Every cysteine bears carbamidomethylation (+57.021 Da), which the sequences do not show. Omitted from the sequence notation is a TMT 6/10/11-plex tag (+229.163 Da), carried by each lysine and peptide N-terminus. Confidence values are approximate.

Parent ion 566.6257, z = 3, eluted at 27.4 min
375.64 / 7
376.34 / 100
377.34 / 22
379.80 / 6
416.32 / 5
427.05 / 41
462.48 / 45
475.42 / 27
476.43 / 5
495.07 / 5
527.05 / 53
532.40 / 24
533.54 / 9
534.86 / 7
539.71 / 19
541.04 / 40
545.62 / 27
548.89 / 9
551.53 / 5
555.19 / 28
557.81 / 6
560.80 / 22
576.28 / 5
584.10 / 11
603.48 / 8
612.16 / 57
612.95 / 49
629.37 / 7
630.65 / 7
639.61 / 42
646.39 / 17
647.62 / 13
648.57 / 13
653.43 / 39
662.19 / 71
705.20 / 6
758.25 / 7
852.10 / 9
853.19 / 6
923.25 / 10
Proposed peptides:
  SVCEM(ox)AENGVK 99%
Chemical formula: C64[13C]8H122N16[15N]2O24S2
Precursor error: +1.3 ppm
Intensity explained: 61%
Protein match: Perilipin-2 (PLIN2, Q99541)
Location: 45-55
Order not shown by the fragments: S1-V2
Assigned peaks: 376.34 y(1) | 377.34 y(1) isotope | 416.32 b(2) | 427.05 b(5)²⁺ | 462.48 b(6)²⁺ | 475.42 y(2) | 476.43 y(2) isotope | 527.05 b(7)²⁺ | 532.40 y(3) | 533.54 y(3) isotope | 560.80 p-H2O³⁺ | 576.28 b(3) | 584.10 b(8)²⁺ | 603.48 b(9)-H2O²⁺ | 612.16 b(9)²⁺ | 629.37 y(4)-NH3 | 646.39 y(4) | 662.19 b(10)²⁺ | 705.20 b(4) | 923.25 b(6)

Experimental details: The material is from Homo sapiens. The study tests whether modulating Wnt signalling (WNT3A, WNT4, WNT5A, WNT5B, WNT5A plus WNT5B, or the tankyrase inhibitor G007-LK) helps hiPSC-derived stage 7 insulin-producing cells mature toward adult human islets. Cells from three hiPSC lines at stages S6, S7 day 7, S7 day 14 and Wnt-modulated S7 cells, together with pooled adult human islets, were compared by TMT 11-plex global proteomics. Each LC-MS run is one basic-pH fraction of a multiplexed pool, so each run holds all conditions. Conditions of this sample: run type: fraction series; material: hiPSC-derived pancreatic endocrine cells and adult pancreatic islets (mixed in TMT pool); extract: basic pH reversed-phase peptide fraction. For digestion, trypsin was used. Spectra were recorded on Orbitrap Fusion using CID fragmentation. The fragment scans are low resolution (about ±0.5 m/z).